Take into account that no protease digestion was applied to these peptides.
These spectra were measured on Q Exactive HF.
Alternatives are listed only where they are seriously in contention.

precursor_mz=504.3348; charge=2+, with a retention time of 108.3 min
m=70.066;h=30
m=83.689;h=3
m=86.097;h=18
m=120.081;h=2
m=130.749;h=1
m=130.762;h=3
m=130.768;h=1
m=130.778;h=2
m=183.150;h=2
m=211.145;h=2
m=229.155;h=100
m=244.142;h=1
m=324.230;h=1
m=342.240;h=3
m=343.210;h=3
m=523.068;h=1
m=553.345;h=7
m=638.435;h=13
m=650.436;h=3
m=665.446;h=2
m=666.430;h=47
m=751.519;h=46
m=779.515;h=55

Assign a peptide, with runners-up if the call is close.
SRVPLLLPL
Reliability: near certain
Runners-up: none

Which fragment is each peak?
70.066,P immonium
86.097,L/I immonium
211.145,y2-H2O
229.155,y2
244.142,b2
324.230,y3-H2O
342.240,y3
343.210,b3
553.345,b5
638.435,a6
666.430,b6
751.519,a7
779.515,b7

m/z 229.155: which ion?
At m/z 229.155: y2, corresponding to the last 2 residues (PL), charge 1+.

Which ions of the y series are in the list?
y2 and y3.

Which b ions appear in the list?
b2, b3, b5, b6 and b7.

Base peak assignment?
m/z 229.155 represents y2, namely the last 2 residues (PL), charge 1+.